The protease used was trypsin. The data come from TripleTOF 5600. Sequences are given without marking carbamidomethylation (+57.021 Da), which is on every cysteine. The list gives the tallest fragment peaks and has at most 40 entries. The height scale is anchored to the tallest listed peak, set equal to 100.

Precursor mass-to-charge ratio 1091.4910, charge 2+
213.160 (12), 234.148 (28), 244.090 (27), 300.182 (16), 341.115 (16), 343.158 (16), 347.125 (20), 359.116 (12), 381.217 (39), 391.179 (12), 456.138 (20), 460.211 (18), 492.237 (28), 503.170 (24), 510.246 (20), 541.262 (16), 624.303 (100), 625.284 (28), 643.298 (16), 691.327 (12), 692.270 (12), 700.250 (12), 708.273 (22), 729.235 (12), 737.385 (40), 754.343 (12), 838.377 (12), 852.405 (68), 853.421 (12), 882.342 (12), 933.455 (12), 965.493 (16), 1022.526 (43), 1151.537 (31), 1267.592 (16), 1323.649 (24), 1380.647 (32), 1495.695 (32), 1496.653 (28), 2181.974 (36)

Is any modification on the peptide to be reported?
No, none.

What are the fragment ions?
234.15 = y2 +SK, 381.22 = y3 +F, 510.25 = y4 +E, 624.30 = y5 +N, 737.39 = y6 +I, 852.41 = y7 +D, 965.49 = y8 +L, 1022.53 = y9 +G, 1151.54 = y10 +E, 1380.65 = y12 +ND, 213.16 = b2 +IV, 492.24 = y4-H2O, 625.28 = y11-NH3(2+), 541.26 = b6-H2O, 2181.97 = precursor

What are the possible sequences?
IVSSGDQDNDEGLDINEFSK
Reliability: 99%
Other contenders: nothing close

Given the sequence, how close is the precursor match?
The m/z calculates to 1091.4928, so the error is -1.6 ppm.